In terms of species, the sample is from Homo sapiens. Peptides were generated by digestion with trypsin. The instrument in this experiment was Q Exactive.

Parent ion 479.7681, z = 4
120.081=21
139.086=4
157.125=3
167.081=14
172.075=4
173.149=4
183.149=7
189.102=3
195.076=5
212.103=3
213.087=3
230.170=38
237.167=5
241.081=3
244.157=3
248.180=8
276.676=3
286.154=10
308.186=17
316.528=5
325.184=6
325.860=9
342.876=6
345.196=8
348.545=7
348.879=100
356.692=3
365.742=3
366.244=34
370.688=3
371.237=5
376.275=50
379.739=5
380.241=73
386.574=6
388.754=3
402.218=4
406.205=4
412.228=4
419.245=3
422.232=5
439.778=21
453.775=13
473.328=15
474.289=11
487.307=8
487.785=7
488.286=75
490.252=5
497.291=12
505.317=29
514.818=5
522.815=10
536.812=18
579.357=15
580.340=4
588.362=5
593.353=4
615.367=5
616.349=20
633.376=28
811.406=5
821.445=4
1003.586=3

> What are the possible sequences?
#1 (tmt)-DGK(tmt)FS(ph)PIQEK(tmt) - 0.99

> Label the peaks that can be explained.
488.29 y2-NH3 | 380.24 b3(2+) | 376.28 y1 | 230.17 whole tag | 505.32 y2 | 633.38 y3 | 120.08 imm. F | 616.35 y3-NH3 | 536.81 b6-H3PO4(2+) | 308.19 y3-H2O(2+) | 453.78 b4(2+) | 487.31 y2-H2O | 345.20 b1 | 371.24 b3-H2O(2+) | 615.37 y3-H2O | 593.35 b7-H3PO4(2+) | 402.22 b2 | 244.16 y2-H2O(2+)

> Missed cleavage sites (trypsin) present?
Total missed: 1 (after K3).